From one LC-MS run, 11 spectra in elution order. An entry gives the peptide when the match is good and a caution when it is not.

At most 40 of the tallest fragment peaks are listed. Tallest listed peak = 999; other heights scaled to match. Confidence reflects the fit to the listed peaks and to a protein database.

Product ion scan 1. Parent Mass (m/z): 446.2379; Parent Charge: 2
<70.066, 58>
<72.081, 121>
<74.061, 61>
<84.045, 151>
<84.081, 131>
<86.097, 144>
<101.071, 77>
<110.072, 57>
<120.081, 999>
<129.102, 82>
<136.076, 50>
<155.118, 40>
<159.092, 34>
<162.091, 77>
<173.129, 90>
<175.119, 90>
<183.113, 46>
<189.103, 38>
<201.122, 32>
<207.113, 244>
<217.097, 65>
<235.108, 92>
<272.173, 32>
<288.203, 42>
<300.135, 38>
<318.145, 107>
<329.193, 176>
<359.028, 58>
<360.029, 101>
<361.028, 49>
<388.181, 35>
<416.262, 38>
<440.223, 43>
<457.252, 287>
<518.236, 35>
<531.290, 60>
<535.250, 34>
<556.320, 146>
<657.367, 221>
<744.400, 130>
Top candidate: FSTVRGD[-18.0106]K
Estimated confidence: unlikely, 35%
Next best: FSGKAEPR, unlikely, 5%
Assignments for the leading candidate: imm(F) = 120.081, y_4 = 457.252, a_2 = 207.113, y_6 = 657.367, y_5 = 556.320, imm(K-NH3) = 84.081, y_7 = 744.400, imm(V) = 72.081, b_3-H2O = 318.145, b_2 = 235.108, internal-TV-CO = 173.129, y_1-H2O = 129.102, b_2-H2O = 217.097, imm(T) = 74.061, internal-TV-H2O = 183.113, y_4-NH3 = 440.223, internal-TV = 201.122

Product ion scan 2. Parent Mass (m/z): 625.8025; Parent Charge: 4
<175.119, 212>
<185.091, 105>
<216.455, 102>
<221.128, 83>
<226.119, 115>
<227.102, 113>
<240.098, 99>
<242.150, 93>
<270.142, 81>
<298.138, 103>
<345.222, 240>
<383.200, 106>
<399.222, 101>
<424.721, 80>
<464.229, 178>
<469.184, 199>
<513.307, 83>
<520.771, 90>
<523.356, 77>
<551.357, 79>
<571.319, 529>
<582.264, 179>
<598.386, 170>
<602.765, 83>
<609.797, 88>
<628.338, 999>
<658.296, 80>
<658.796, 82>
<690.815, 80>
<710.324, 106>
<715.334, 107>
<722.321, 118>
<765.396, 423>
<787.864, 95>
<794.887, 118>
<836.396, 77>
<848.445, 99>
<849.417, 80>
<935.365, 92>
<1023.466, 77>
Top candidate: KPK[+57.0215]MC[+57.0215]PQLQQYEM[+15.9949]HGPEGLR
Estimated confidence: unlikely, 15%
Next best: K[+57.0215]PKMC[+57.0215]PQLQQYEM[+15.9949]HGPEGLR, unlikely, 15%; [+57.0215]-KPKMC[+57.0215]PQLQQYEM[+15.9949]HGPEGLR, unlikely, 5%
The doubt is over which residue is modified.
Assignments for the leading candidate: y_6 = 628.338, y_5 = 571.319, y_7 = 765.396, y_3 = 345.222, y_1 = 175.119, b_7++ = 464.229, b_12++ = 794.887, y_12-NH3++ = 722.321, internal-PQ = 226.119, internal-PE = 227.102, y_7++ = 383.200, internal-QL = 242.150, b_8++ = 520.771, precursor-CH4SO++++ = 609.797, y_10++ = 602.765, y_11-NH3++ iso1 = 658.796, y_11-NH3++ = 658.296, y_9-H2O = 1023.466

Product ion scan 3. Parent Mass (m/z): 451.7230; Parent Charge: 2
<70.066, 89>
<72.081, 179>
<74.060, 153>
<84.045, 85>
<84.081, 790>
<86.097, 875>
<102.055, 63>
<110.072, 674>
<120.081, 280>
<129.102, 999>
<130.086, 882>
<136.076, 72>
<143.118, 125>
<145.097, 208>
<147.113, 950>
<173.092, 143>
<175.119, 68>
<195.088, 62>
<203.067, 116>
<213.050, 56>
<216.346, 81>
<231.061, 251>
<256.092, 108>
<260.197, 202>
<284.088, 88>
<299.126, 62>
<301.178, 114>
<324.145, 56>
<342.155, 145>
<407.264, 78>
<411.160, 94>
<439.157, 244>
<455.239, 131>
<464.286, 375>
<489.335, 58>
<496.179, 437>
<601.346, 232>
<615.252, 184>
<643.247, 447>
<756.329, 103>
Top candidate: [+27.9949]-DSAHGFLK
Estimated confidence: likely, 65%
Next best: DS[+27.9949]AHGFLK, unlikely, 20%
The doubt is over which residue is modified.
Source protein: Serotransferrin (TF, P02787)
Assignments for the leading candidate: y_1-H2O = 129.102, y_1 = 147.113, y_1-NH3 = 130.086, imm(L/I) = 86.097, imm(K-NH3) = 84.081, imm(H) = 110.072, b_6 = 643.247, b_5 = 496.179, y_4 = 464.286, imm(F) = 120.081, b_2 = 231.061, b_4 = 439.157, y_5 = 601.346, y_2 = 260.197, a_6 = 615.252, internal-HGF = 342.155, internal-HGFL = 455.239, a_2 = 203.067, y_5++ = 301.178, b_7 = 756.329, a_4 = 411.160, b_3-H2O = 284.088, y_3 = 407.264, internal-HG = 195.088, b_2-H2O = 213.050

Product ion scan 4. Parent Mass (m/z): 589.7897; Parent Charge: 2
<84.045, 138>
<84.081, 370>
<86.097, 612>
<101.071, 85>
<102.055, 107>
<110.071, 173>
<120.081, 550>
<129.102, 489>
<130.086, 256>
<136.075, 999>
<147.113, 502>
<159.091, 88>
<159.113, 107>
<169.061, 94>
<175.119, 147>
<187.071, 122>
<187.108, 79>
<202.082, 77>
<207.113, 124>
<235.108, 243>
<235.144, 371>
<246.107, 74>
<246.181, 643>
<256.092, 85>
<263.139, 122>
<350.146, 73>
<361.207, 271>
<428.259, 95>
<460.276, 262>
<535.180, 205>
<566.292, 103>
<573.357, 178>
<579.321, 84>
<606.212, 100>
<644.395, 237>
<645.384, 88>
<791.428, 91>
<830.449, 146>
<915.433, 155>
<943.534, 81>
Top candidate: [+27.9949]-SASNM[+15.9949]AIVDVK
Estimated confidence: probable, 85%
Next best: S[+27.9949]ASNM[+15.9949]AIVDVK, unlikely, 5%
The doubt is over which residue is modified.
Monoisotopic mass: 1177.5649 Da
Source protein: Alpha-2-macroglobulin (A2M, P01023)
Order not shown by the fragments: S1-A2, S3-N4
Assignments for the leading candidate: y_2 = 246.181, imm(L/I) = 86.097, y_1 = 147.113, y_1-H2O = 129.102, imm(K-NH3) = 84.081, y_3 = 361.207, y_4 = 460.276, y_1-NH3 = 130.086, y_6 = 644.395, b_5 = 535.180, y_5 = 573.357, b_2 = 187.071, b_6 = 606.212, b_2-H2O = 169.061, y_7 = 791.428, b_3-H2O = 256.092, internal-SN = 202.082, a_3 = 246.107

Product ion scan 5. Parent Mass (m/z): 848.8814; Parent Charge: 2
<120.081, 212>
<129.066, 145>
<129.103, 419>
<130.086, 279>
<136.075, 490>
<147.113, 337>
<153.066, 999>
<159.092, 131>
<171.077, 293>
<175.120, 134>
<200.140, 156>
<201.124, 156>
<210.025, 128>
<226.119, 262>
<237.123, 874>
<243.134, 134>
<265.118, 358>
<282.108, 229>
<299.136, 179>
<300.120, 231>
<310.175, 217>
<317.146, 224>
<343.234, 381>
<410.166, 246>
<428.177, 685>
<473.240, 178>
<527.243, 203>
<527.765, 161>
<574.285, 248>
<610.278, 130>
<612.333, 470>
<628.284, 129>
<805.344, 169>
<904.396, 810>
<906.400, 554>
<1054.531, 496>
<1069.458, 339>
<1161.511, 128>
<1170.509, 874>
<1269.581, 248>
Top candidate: [+42.0106]-AGEQVTYTC[+57.0215]ATYYK
Estimated confidence: likely, 70%
Assignments: b_2-H2O = 153.066, internal-TY-CO = 237.123, y_9 = 1170.509, b_4 = 428.177, y_7 = 906.400, imm(Y) = 136.075, y_1-H2O = 129.103, internal-TY = 265.118, y_8 = 1069.458, y_1 = 147.113, b_2 = 171.077, y_1-NH3 = 130.086, y_4 = 574.285, y_10 = 1269.581, b_4-H2O = 410.166, b_3 = 300.120, b_3-H2O = 282.108, y_2 = 310.175, b_5 = 527.243, y_3 = 473.240, y_6 = 805.344, internal-VT = 201.124, b_6-H2O = 610.278, b_6 = 628.284

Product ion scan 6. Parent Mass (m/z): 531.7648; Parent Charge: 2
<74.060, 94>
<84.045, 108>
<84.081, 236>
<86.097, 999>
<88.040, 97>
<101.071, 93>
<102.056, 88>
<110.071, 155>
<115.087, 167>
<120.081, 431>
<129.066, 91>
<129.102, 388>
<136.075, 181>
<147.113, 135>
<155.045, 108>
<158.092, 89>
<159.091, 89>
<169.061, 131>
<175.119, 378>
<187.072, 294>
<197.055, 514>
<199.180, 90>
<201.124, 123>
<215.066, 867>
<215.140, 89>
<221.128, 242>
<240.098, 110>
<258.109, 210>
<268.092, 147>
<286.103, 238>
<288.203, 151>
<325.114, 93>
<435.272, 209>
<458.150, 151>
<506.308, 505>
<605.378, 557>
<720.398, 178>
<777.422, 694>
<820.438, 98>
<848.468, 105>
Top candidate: [+42.0106]-DGAGDVAFIR
Estimated confidence: likely, 75%
Assignments: imm(L/I) = 86.097, b_2 = 215.066, y_7 = 777.422, y_5 = 605.378, b_2-H2O = 197.055, y_4 = 506.308, imm(F) = 120.081, y_1 = 175.119, a_2 = 187.072, b_3 = 286.103, a_3 = 258.109, y_3 = 435.272, y_6 = 720.398, y_2 = 288.203, b_5 = 458.150, b_3-H2O = 268.092, y_8 = 848.468, imm(D) = 88.040, internal-GA-CO = 101.071, b_4-H2O = 325.114, internal-GA = 129.066, y_1-NH3 = 158.092

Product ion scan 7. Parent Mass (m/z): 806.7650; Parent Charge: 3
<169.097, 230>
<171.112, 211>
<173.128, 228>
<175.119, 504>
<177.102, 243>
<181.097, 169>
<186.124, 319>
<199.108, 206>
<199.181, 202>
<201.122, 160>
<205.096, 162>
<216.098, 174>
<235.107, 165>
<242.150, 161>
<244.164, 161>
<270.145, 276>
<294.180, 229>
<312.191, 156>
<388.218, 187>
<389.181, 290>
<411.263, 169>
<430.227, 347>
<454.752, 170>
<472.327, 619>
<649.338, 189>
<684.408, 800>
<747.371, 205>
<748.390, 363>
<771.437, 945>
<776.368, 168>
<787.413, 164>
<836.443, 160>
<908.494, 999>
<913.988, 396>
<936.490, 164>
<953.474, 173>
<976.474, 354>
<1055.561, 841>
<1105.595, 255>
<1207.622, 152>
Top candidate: GFTTK[+57.0215]GVTSVSQIFHSPDLAIR
Estimated confidence: likely, 70%
Assignments: y_8 = 908.494, y_7 = 771.437, y_9 = 1055.561, y_6 = 684.408, y_4 = 472.327, y_1 = 175.119, y_17++ = 913.988, b_7 = 748.390, b_4-H2O = 389.181, a_2 = 177.102, y_5++ = 294.180, internal-VT-CO = 173.128, b_14-NH3++ = 747.371, b_6 = 649.338, internal-TTK[+57.0215] = 388.218, internal-SQ = 216.098, y_8++ = 454.752, b_9 = 936.490, b_2 = 205.096, internal-QI = 242.150, internal-VT = 201.122

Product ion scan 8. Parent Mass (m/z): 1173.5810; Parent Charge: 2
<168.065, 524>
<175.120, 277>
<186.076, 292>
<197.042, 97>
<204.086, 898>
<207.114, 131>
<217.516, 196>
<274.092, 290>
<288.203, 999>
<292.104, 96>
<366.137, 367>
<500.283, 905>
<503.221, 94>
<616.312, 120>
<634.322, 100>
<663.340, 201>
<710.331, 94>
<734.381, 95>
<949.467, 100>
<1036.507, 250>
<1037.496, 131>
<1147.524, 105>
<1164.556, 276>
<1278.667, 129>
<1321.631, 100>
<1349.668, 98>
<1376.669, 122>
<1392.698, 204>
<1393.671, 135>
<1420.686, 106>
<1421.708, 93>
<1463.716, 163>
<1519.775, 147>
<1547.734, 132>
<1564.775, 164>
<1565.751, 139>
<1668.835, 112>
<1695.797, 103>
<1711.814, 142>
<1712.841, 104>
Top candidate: SFQTGLFTAARQ[+0.9840]STNAYPDLR selected as M+1
Estimated confidence: likely, 80%
Next best: SFQTGLFTAARQSTN[+0.9840]AYPDLR selected as M+1, unlikely, 5%
Source protein: Vitamin K-dependent protein S (PROS1, P07225)
Assignments for the leading candidate: y_2 = 288.203, y_4 = 500.283, y_1 = 175.120, precursor-NH3++ = 1164.556, y_9 = 1036.507, y_12 = 1392.698, y_5 = 663.340, y_14 = 1564.775, y_13 = 1463.716, y_15 = 1711.814, y_14-NH3 = 1547.734, a_2 = 207.114, b_6-H2O = 616.312, y_10-H2O = 1147.524, b_6 = 634.322, y_11 = 1321.631, y_8 = 949.467, y_6 = 734.381, b_5-H2O = 503.221

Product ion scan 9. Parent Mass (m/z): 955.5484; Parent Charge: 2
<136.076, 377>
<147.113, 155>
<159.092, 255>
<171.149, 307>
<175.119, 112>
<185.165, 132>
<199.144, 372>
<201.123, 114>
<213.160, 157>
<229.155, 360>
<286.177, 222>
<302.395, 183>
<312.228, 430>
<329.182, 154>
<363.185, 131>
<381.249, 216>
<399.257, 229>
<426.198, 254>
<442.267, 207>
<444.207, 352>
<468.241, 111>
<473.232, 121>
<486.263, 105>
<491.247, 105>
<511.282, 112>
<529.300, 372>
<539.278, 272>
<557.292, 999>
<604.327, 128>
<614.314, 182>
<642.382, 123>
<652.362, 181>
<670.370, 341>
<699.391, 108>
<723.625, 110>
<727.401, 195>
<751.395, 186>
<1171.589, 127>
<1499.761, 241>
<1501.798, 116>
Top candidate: not identified

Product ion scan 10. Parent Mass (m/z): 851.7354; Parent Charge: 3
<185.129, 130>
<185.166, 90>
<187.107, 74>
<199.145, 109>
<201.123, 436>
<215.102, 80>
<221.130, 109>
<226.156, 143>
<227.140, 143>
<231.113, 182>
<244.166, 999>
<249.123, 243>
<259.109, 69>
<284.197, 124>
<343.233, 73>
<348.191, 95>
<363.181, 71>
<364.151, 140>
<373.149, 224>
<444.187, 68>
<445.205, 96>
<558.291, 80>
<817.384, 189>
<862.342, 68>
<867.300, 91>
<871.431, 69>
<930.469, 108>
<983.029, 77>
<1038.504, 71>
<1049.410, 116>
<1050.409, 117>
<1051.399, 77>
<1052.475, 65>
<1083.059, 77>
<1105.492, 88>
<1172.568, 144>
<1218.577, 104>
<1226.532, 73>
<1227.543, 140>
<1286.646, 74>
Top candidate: no peptide assigned

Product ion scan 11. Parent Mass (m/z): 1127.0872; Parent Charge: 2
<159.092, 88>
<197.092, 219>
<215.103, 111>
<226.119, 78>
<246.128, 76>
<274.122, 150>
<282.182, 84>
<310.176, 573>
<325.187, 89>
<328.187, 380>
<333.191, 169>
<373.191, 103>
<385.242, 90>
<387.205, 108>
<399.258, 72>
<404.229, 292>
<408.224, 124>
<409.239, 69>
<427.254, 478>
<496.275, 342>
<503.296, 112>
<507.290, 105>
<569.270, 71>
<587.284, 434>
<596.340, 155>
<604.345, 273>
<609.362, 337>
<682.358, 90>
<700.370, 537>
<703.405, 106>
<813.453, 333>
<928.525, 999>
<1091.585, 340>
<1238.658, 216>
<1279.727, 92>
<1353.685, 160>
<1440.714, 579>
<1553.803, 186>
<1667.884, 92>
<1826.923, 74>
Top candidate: [+42.0106]-ATLVC[+57.0215]LISDFYPGAVTVAWK
Estimated confidence: probable, 90%
Monoisotopic mass: 2252.1551 Da
Order not shown by the fragments: A1-T2, P12-A14, W19-K20
Assignments: y_9 = 928.525, y_13 = 1440.714, b_3-H2O = 310.176, b_6 = 700.370, b_4 = 427.254, b_5 = 587.284, b_3 = 328.187, y_10 = 1091.585, b_7 = 813.453, y_3 = 404.229, y_5 = 604.345, b_2-H2O = 197.092, y_11 = 1238.658, y_14 = 1553.803, y_2 = 333.191, y_12 = 1353.685, internal-C[+57.0215]L = 274.122, y_4 = 503.296, b_2 = 215.103, y_3-NH3 = 387.205, y_6 = 703.405, internal-LVC[+57.0215] = 373.191, b_6-H2O = 682.358, internal-PGAV = 325.187, imm(W) = 159.092, internal-PGA = 226.119, internal-C[+57.0215]L-CO = 246.128, y_16 = 1826.923, a_4 = 399.258, b_5-H2O = 569.270, b_4-H2O = 409.239

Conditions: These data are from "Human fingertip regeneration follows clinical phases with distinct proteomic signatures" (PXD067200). Species of origin: Homo sapiens. Conditions of this sample: material: wound fluid; clinical group: fingertip amputation wound; treatment: silicone finger cap. Enzyme: trypsin. The spectra were recorded on Q Exactive HF.